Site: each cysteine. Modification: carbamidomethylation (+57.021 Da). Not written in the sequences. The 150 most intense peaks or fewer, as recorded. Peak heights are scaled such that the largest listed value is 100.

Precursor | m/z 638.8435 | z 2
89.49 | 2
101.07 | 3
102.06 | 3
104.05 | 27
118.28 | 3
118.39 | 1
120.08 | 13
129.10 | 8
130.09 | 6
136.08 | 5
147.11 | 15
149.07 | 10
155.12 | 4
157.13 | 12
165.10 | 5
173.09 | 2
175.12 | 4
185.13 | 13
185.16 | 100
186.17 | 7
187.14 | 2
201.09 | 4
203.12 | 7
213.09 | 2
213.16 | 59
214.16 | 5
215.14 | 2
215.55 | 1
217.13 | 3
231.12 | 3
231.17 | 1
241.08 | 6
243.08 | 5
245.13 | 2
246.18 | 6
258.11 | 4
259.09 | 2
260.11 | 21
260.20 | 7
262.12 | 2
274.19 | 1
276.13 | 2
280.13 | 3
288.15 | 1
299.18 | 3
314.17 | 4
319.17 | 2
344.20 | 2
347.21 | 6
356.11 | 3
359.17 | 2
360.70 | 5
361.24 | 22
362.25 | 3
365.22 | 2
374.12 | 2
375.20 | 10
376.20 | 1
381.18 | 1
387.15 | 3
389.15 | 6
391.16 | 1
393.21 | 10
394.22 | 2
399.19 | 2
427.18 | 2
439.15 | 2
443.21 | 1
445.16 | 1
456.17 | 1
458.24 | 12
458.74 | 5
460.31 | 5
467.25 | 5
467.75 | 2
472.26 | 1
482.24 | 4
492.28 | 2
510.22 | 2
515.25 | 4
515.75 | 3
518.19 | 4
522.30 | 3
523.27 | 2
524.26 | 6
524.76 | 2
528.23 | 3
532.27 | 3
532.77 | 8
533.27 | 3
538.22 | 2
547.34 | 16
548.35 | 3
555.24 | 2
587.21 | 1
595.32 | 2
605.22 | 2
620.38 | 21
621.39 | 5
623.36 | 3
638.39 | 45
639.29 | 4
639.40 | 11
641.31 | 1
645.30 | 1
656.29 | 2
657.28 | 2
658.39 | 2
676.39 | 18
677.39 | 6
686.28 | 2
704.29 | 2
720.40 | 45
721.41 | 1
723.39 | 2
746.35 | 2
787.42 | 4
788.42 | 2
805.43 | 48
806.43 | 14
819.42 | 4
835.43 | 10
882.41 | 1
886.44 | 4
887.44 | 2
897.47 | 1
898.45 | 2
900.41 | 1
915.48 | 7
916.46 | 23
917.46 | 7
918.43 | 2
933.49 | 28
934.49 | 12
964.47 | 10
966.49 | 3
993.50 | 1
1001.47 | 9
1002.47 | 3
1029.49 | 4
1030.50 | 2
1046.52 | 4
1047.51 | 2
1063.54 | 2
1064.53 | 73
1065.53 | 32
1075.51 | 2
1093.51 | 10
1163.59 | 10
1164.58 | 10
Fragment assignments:
y1: 147.11
y2: 260.20
y3: 361.24
y4: 460.31
y5: 547.34
y6: 676.39
y7: 805.43
y8: 933.49
y8 2+: 467.25
y9: 1064.53
y9 2+: 532.77
y10: 1163.59
b2: 213.16
b3: 344.20
b4: 472.26
y1-H2O: 129.10
y1-NH3: 130.09
y7-H2O: 787.42
y8-H2O: 915.48
y8-NH3: 916.46
y8-H2O 2+: 458.24
y9-H2O: 1046.52
y9-NH3 2+: 524.26
a2: 185.16
internal TL-CO: 187.14
internal VM-CO: 203.12
internal TL: 215.14
internal VM: 231.12
internal QE: 258.11
internal MQ: 260.11
internal SVT: 288.15
internal VMQ: 359.17
internal QEE: 387.15
internal MQE: 389.15
internal MQEE: 518.19
imm. Q: 101.07
imm. E: 102.06
imm. M: 104.05
a2 M+1: 186.17
b2 M+1: 214.16
y3 M+1: 362.25
y8-H2O 2+ M+1: 458.74
y8 2+ M+1: 467.75
y9-NH3 2+ M+1: 524.76
y9 2+ M+1: 533.27
y5 M+1: 548.35
y6 M+1: 677.39
y7-H2O M+1: 788.42
y7 M+1: 806.43
y8-NH3 M+1: 917.46
y8 M+1: 934.49
y9 M+1: 1065.53
ID: IVMQEESVTLK [very high]
Calculated mass: 1275.6744 Da
Bonds covered: 10 of 10
Observed mass: 1275.672 Da
Stretches of unproven order: none
Further peaks fit a co-eluting peptide: LAEEDPTFTVR, 2+, precursor 639.33. Ions: y1 175.12, b2 185.13, y2 274.19, b3 314.17, b4 443.21, y4 522.30, y6 720.40, y7 835.43, y8 964.47, y9 1093.51

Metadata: Source organism: Segatella baroniae B14. The sample: strain: B14; material: cells; medium: M2-B. The enzyme used for digestion was trypsin. Mass spectrometer: Q Exactive HF. Fragmentation method: HCD.